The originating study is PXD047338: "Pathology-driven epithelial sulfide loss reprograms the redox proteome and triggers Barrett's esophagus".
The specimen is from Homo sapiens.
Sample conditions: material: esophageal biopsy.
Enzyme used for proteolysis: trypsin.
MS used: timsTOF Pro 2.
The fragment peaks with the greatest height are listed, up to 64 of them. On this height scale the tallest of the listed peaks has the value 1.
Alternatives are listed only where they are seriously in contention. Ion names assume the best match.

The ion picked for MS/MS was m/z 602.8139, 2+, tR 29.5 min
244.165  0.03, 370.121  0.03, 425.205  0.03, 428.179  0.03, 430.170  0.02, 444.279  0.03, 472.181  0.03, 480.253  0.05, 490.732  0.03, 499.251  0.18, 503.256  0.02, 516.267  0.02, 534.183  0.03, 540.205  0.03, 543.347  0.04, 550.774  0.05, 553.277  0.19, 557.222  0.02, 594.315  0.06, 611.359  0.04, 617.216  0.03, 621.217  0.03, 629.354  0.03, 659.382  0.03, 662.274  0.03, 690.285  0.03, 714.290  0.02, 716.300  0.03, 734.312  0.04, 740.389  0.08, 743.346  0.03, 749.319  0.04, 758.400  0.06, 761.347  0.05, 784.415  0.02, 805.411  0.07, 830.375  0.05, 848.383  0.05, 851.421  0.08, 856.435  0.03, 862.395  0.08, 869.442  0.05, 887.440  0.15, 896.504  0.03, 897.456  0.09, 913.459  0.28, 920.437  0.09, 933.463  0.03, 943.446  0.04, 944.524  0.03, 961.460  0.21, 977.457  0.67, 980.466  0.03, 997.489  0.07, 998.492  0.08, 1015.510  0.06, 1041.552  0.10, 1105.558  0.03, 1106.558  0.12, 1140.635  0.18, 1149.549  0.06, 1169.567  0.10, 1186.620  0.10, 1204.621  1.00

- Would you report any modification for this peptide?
  Yep: oxidation on M5.

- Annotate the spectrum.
  1204.621 prec | 977.457 y9 | 913.459 y9-CH4SO | 961.460 b9 | 553.277 y10++ | 1041.552 y10-CH4SO | 920.437 y8 | 805.411 y7 | 848.383 b8 | 830.375 b8-H2O | 761.347 b7 | 543.347 y5 | 943.446 b9-H2O | 244.165 y2 | 856.435 y8-CH4SO | 933.463 a9 | 444.279 y4 | 662.274 b6 | 1105.558 y10 | 743.346 b7-H2O

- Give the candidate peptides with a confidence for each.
  VKGDM[+15.9949]DVSLPK
Posterior probability: 0.99
Competing matches: none close

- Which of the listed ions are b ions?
  b6, b7, b8 and b9.

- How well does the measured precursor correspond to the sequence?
  The calculated m/z equals 602.8157; accordingly, the error equals -3.1 ppm.

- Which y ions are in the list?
  y2, y4, y5, y7, y8, y9 and y10.

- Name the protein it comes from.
  Neuroblast differentiation-associated protein AHNAK (AHNAK, Q09666), residues 3105 to 3115.